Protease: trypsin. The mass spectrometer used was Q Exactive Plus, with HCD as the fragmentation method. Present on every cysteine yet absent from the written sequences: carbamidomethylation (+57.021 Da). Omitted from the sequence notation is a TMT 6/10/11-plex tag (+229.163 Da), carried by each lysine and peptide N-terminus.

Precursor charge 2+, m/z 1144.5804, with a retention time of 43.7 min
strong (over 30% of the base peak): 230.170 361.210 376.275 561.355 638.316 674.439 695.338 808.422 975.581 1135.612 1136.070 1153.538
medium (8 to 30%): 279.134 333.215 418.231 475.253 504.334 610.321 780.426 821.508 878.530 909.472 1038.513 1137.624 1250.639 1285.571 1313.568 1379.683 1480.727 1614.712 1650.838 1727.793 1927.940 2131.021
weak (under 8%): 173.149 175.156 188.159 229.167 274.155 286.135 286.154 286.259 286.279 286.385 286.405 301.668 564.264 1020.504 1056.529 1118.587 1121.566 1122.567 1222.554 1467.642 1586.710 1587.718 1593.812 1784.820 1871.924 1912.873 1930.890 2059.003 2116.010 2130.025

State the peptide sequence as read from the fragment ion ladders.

Given a precursor m/z of 1144.5804 and a charge of 2+, the neutral mass equals 2287.146 Da.

From the C-terminus, the y series, with water plus one proton (19.018) as its origin:
y1 376.275: +357.257 = K(+229.16)
y2 504.334: +128.059 = Q
y3 561.355: +57.021 = G
y4 674.439: +113.084 = L/I
y5 821.508: +147.069 = F
y6 878.530: +57.022 = G
y7 975.581: +97.051 = P
y8 1135.612: +160.031 = C(+57.02)
y9 1250.639: +115.027 = D
y10 1379.683: +129.044 = E
y11 1480.727: +101.044 = T
y12 1593.812: +113.085 = L/I
y13 1650.838: +57.026 = G
y? 1927.940: +277.102 = a gap, perhaps N + Y
MH+ minus the last y ion: 360.21 = M with the terminal +229.16

Start at 1.007 (a proton) and follow the b series from the N-terminus:
b1 361.210: +360.203 = M with the terminal +229.16
b2 418.231: +57.021 = G
b3 475.253: +57.022 = G
b4 638.316: +163.063 = Y
b5 695.338: +57.022 = G
b6 808.422: +113.084 = L/I
b7 909.472: +101.050 = T
b8 1038.513: +129.041 = E
b9 1153.538: +115.025 = D
b10 1313.568: +160.030 = C(+57.02)
b12 1467.642: +154.074 = a gap, perhaps G + P
b13 1614.712: +147.070 = F
b14 1727.793: +113.081 = L/I
b15 1784.820: +57.027 = G
b16 1912.873: +128.053 = Q
Interval from the last b ion to the full peptide (MH+ less H2O): 357.27 = K(+229.16)

The spectrum matches MGGYGITEDCPGFLGQK, whose calculated mass is 2287.138 Da. Caveat: nothing in these steps tells L from I.

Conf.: 0.99
Annotated peaks: 230.170 tag ion, 333.215 a1, 361.210 b1, 376.275 y1, 418.231 b2, 475.253 b3, 504.334 y2, 561.355 y3, 610.321 a4, 638.316 b4, 674.439 y4, 695.338 b5, 780.426 a6, 808.422 b6, 821.508 y5, 878.530 y6, 909.472 b7, 975.581 y7, 1020.504 b8-H2O, 1038.513 b8, 1118.587 y8-NH3, 1135.612 y8, 1136.070 parent-NH3++, 1153.538 b9, 1250.639 y9, 1285.571 a10, 1313.568 b10, 1379.683 y10, 1467.642 b12, 1480.727 y11, 1586.710 a13, 1587.718 a13 isotope, 1593.812 y12, 1614.712 b13, 1650.838 y13, 1727.793 b14, 1784.820 b15, 1912.873 b16, 1927.940 y16